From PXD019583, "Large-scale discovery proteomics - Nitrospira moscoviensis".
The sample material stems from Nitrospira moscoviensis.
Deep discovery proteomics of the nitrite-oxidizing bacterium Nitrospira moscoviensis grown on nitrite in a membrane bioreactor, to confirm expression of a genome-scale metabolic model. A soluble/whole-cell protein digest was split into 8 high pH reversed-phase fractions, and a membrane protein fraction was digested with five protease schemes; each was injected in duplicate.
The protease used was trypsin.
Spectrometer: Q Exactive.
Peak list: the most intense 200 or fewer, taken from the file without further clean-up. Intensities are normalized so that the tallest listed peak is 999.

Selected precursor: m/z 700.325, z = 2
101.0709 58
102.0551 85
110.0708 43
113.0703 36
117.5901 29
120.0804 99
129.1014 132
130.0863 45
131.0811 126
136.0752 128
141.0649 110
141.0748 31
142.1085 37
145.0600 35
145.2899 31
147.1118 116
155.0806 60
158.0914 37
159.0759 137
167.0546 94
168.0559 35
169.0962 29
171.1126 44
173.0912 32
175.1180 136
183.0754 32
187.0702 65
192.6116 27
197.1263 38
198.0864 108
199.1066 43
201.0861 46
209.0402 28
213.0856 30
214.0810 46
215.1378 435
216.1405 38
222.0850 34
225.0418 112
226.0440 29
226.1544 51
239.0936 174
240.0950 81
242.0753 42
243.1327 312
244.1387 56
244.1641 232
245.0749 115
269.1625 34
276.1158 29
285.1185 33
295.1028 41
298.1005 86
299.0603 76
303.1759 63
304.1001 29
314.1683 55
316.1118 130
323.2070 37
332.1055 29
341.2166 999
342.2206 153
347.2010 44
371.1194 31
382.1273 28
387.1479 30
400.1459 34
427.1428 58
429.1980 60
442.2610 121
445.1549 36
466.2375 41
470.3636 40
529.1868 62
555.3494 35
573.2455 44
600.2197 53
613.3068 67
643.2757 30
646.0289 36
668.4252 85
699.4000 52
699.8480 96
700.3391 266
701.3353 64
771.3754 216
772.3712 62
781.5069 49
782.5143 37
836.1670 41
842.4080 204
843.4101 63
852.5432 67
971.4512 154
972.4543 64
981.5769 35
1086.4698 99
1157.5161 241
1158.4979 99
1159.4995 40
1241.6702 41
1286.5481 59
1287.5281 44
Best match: IEADEAASFYGAR
Estimated confidence: 0.99
Next best: none found
Modified residues: none; Theoretical neutral mass: 1398.6416 Da; Share of listed intensity explained: 34%; From protein: Plasmid stabilization system protein (NITMOv2_1885, A0A0K2GBH6); Taxon: Nitrospira moscoviensis; Order not shown by the fragments: A7-S8, G11-A12
Ions assigned: 175.1180 y1, 303.1759 y3, 466.2375 y4, 613.3068 y5, 771.3754 y7, 842.4080 y8, 971.4512 y9, 1086.4698 y10, 1157.5161 y11, 1286.5481 y12, 243.1327 b2, 314.1683 b3, 429.1980 b4, 158.0914 y1-NH3, 215.1378 a2, 298.1005 int(EAD-H2O), 316.1118 int(EAD), 387.1479 int(ADEA), 445.1549 int(EADE), 102.0551 imm E, 120.0804 imm F, 136.0752 imm Y, 216.1405 a2 isotope, 244.1387 b2 isotope, 843.4101 y8 isotope, 972.4543 y9 isotope